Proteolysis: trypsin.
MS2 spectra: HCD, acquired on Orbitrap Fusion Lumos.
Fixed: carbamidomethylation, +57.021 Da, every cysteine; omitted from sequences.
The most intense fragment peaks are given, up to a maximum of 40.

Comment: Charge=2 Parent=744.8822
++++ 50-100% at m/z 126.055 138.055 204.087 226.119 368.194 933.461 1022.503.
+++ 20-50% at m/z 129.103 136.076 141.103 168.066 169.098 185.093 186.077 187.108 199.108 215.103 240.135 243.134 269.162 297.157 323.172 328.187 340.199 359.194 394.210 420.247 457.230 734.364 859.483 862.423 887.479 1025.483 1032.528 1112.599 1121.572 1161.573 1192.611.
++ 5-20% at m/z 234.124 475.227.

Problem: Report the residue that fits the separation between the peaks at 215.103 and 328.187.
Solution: The separation is 113.084, consistent with leucine or isoleucine (L/I) at residue mass 113.084.

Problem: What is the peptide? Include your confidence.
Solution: DVIEVAQMKGENR
Probability: 99%
Alternative assignments: -

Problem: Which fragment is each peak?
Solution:
187.108 → a2
215.103 → b2
328.187 → b3
457.230 → b4
475.227 → y4
734.364 → y6
862.423 → y7
933.461 → y8
1032.528 → y9
1161.573 → y10

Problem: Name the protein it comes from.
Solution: Low-density lipoprotein receptor-related protein 1 (LRP1, P98157, Gallus gallus), residues 3979 to 3991 (shared; other genes: 3).

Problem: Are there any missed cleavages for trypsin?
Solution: Missed after K9; count 1.

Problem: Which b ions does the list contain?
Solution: b2, b3 and b4.